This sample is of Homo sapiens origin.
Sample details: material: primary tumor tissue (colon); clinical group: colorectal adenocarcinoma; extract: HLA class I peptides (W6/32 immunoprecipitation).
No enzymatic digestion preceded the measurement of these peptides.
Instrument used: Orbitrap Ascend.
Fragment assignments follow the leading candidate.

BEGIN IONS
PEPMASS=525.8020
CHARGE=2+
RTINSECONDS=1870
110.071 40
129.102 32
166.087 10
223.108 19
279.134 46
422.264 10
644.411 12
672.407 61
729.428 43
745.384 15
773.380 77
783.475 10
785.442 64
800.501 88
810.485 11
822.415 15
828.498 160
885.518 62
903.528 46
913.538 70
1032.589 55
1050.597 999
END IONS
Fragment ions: 166.087 is y1 +F | 223.108 is y2 +G | 785.442 is y7 | 913.538 is y8 +K | 422.264 is b3 +HKR | 672.407 is b5 +IH | 729.428 is b6 +G | 828.498 is b7 +V | 885.518 is b8 +G | 810.485 is b7-H2O | 644.411 is a5 | 800.501 is a7 | 1050.597 is precursor | 110.071 is imm(H)
Top candidate: HKRIHGVGF - very strong, 99%
Modified residues: none; Molecular formula: C48H75N17O10; Precursor mass error: +1.1 ppm; Cleavages seen: 7 of 8